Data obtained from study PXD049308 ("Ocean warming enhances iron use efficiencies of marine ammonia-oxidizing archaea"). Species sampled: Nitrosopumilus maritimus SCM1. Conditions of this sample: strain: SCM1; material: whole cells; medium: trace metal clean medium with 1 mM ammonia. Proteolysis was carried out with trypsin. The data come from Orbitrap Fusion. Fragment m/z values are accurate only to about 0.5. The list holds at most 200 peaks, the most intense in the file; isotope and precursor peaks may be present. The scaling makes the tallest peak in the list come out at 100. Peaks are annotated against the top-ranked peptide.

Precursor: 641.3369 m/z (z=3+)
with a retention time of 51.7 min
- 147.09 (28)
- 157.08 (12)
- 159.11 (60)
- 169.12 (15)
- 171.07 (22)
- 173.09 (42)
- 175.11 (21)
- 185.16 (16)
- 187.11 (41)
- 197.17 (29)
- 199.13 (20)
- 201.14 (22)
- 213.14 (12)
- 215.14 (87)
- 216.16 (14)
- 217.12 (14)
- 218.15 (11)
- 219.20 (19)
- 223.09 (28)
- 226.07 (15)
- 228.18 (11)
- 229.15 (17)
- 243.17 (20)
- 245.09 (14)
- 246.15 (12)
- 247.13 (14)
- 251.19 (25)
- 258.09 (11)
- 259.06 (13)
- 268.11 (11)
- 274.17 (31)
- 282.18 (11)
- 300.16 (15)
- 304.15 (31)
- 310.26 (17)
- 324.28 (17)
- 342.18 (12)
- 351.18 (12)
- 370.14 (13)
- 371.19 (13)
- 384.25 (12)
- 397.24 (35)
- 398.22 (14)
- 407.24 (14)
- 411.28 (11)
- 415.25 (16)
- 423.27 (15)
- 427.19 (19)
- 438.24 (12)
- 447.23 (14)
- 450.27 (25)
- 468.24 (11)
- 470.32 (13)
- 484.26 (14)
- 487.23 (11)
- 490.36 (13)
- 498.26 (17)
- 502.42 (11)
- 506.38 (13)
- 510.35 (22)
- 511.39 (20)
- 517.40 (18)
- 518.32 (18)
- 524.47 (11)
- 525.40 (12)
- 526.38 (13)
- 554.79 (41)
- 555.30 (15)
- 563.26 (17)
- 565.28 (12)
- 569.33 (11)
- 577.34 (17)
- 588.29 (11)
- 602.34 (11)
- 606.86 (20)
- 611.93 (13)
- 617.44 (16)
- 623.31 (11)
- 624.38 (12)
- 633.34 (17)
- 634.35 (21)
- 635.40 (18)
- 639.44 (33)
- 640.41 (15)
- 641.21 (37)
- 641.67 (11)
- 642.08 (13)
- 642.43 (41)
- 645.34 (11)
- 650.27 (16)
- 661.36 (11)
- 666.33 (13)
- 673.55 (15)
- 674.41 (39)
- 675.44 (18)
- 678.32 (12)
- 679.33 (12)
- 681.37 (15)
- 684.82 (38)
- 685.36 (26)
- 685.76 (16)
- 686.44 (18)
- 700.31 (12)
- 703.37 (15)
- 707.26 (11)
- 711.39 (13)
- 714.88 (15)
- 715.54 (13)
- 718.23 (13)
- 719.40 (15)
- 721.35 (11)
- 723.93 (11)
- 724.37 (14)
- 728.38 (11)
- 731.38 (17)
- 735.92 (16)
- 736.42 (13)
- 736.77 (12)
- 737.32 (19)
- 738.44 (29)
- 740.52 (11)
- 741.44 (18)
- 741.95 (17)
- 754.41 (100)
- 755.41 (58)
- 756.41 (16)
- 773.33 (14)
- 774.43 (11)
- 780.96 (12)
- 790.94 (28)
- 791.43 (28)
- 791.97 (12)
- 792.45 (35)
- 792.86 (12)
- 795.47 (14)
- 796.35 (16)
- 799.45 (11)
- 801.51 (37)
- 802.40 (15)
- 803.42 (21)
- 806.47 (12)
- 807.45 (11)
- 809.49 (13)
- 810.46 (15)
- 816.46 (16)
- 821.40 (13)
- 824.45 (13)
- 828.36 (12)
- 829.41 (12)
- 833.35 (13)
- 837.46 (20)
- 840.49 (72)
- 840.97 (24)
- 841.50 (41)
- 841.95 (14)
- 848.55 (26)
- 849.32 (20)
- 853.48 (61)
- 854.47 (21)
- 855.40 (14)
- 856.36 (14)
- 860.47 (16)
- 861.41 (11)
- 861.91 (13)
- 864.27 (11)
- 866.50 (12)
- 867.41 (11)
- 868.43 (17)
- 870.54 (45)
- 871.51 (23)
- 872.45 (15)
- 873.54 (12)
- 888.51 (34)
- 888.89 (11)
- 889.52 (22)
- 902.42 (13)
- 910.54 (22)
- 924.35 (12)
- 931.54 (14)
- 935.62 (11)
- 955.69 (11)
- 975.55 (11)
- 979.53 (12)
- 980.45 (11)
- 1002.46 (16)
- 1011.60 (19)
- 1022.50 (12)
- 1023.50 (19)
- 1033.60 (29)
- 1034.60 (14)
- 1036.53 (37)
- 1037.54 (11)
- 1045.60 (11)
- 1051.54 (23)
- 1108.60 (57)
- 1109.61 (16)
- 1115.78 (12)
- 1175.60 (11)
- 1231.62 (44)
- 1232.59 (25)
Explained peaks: 147.09 -> y1, 310.26 -> y2, 397.24 -> y3, 510.35 -> y4, 754.41 -> y6, 853.48 -> y7, 1231.62 -> y11, 684.82 -> y12 2+, 741.44 -> y13 2+, 790.94 -> y14 2+, 840.49 -> y15 2+, 243.17 -> b2, 342.18 -> b3, 888.51 -> b16 2+, 324.28 -> b3-H2O, 423.27 -> b4-H2O, 215.14 -> a2, 755.41 -> y6 isotope, 854.47 -> y7 isotope, 1232.59 -> y11 isotope
First choice: EIVVLHGASYVDELSYK - near certain, 99%
Chemical formula: C88H136N20O28
Mass error: +2.9 ppm
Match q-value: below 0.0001
Protein's organism: Nitrosopumilus maritimus
Stretches of unproven order: E1-I2, G7-Y10, D12-E13